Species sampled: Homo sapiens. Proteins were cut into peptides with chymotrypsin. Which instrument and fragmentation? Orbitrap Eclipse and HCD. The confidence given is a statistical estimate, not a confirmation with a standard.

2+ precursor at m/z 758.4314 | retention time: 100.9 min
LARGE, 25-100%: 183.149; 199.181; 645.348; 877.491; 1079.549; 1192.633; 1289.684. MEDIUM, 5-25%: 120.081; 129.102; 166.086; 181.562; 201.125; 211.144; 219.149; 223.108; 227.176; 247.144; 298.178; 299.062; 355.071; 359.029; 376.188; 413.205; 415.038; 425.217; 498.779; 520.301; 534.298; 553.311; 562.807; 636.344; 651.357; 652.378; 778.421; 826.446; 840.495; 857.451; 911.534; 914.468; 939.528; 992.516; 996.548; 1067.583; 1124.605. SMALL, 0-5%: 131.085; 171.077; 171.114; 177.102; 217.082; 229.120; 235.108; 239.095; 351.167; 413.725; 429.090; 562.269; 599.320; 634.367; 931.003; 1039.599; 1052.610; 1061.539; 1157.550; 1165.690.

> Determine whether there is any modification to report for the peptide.
No, none.

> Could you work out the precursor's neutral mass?
1514.848 Da, from (m/z − 1.00728) × 2.

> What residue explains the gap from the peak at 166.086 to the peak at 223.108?
The separation is 57.022, consistent with glycine (G) at residue mass 57.021.

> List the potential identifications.
ILPISDVRASIGAGF
Assignment confidence: 0.99

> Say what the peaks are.
y1 = 166.086 | y2 = 223.108 | y4 = 351.167 | y8 = 778.421 | y9 = 877.491 | y10 = 992.516 | y11 = 1079.549 | y12 = 1192.633 | y13 = 1289.684 | y13++ = 645.348 | b2 = 227.176 | b10 = 1052.610 | b11 = 1165.690 | y11-H2O = 1061.539 | y13-H2O++ = 636.344 | a2 = 199.181 | int IG = 171.114 | int LP-CO = 183.149 | int IS = 201.125 | int LP = 211.144 | int PIS = 298.178 | int PISD = 413.205 | Imm-F = 120.081

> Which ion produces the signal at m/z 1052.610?
m/z 1052.610: b10, the first 10 residues (ILPISDVRAS), charge 1+.

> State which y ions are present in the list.
y1, y2, y4, y8, y9, y10, y11, y12 and y13.

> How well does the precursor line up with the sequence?
The calculated value is m/z 758.4301, and the resulting error is +1.7 ppm.

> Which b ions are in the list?
b2, b10 and b11.